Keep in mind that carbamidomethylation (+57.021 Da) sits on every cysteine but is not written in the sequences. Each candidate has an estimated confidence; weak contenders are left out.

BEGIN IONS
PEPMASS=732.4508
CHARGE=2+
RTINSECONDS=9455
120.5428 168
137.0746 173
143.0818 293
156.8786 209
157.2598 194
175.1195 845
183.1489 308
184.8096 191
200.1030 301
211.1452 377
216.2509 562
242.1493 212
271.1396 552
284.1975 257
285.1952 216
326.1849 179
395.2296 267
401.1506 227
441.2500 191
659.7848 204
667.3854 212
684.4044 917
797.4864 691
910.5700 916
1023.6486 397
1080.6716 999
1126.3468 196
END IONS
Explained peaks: 175.1195 = y1, 684.4044 = y6, 797.4864 = y7, 910.5700 = y8, 1023.6486 = y9, 1080.6716 = y10, 143.0818 = b2, 271.1396 = b3, 441.2500 = b5, 667.3854 = y6-NH3, 183.1489 = int IP-CO, 200.1030 = int AQ, 211.1452 = int IP, 242.1493 = int QL, 284.1975 = int LGL
Sequences that fit:
- AAQLGLIIPIIADR - secure, 99%
Modifications: none
Theoretical neutral mass: 1462.8871 Da
Matched intensity: 73%
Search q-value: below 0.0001
Source protein: Selenocysteine-specific elongation factor (selB, B4F0R9)
Protein positions: 539-552
Species: Proteus mirabilis
Measured neutral mass: 1462.887 Da

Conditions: The study covers Candida albicans and Proteus mirabilis HI4320. Sample conditions: strain: HI4320; medium: KBM cell culture medium; treatment: none (unconditioned medium); time: 5 h. Enzyme used for proteolysis: trypsin. What were the spectra measured on? Q Exactive HF.